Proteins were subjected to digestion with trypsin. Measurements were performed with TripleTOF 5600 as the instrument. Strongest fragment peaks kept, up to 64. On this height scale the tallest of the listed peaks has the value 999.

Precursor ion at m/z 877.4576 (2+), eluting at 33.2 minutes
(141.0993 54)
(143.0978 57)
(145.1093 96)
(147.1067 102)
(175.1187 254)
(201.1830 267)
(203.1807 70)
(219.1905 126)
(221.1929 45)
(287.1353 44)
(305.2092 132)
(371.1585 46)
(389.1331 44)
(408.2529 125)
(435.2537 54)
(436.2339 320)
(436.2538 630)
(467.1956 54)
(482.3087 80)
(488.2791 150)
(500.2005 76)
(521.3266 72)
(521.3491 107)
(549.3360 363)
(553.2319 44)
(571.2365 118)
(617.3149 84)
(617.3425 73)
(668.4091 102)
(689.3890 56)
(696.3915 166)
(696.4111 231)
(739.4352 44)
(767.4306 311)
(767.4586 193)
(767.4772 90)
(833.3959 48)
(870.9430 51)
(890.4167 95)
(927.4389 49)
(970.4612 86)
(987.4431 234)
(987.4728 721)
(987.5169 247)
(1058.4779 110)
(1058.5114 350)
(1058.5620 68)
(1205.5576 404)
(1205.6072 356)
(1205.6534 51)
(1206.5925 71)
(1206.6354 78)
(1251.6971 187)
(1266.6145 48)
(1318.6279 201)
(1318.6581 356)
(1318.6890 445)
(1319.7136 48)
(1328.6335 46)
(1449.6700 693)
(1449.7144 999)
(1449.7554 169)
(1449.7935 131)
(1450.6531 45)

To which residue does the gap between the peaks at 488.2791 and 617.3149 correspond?
The two peaks differ by 129.0358; this matches glutamate (E), residue mass 129.0426.

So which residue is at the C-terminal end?
It is arginine (R).

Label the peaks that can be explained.
- y1, 175.1187
- y2-NH3, 287.1353
- intact tag, 305.2092
- a1, 408.2529
- b1, 436.2538
- y4, 488.2791
- a2, 521.3491
- b2, 549.3360
- internal-PGSEEA, 571.2365
- y5, 617.3149
- a3, 668.4091
- b3, 696.4111
- b4, 767.4306
- y7, 833.3959
- y8, 890.4167
- y9-NH3, 970.4612
- y9, 987.4728
- y10, 1058.5114
- y11, 1205.5576
- b9, 1266.6145
- y12, 1318.6581

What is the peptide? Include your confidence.
[+304.2054]-MLFAPGSEEAIER (firm, 99%)

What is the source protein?
plus-end-directed kinesin ATPase (KIF1A, A0ABI7X7F2), residues 433 to 445.

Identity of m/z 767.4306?
The annotation at m/z 767.4306 is b4, which stands for the first 4 residues (MLFA), charge 1+.